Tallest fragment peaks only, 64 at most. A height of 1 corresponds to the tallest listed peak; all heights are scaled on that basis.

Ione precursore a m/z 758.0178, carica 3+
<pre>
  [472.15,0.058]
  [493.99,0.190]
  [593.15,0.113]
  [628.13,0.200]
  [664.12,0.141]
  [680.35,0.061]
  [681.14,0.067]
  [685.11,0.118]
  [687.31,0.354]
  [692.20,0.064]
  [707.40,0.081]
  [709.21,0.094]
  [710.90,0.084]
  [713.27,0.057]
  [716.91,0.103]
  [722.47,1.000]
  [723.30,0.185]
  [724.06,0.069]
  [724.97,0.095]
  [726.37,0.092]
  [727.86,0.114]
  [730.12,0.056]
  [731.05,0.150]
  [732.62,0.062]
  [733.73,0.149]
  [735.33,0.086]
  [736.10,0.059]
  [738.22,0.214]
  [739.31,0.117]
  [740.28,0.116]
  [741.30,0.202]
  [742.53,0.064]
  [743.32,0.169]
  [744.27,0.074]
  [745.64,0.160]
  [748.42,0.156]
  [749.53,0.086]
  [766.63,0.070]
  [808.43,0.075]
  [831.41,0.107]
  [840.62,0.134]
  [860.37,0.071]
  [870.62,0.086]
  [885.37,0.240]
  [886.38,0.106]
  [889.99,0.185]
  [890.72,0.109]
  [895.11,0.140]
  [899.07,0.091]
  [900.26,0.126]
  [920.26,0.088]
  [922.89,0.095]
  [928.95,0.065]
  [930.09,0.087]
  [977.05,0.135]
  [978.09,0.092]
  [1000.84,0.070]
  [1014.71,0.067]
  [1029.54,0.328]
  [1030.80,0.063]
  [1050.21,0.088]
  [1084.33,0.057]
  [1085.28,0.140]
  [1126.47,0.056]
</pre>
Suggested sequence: TLTVSGLREDDAEEYVCESR
Confidence: favoured
Assigned peaks: 722.47 (y12++) | 1029.54 (y18++) | 885.37 (y7) | 738.22 (y6-H2O) | 493.99 (y4) | 889.99 (b16++) | 1085.28 (y9) | 840.62 (b15++) | 739.31 (y6-H2O isotope) | 593.15 (y5) | 831.41 (b15-H2O++) | 886.38 (y7 isotope)

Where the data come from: Protease used: trypsin. Spectra were acquired by CID fragmentation. Fragment tolerance: 0.5 m/z.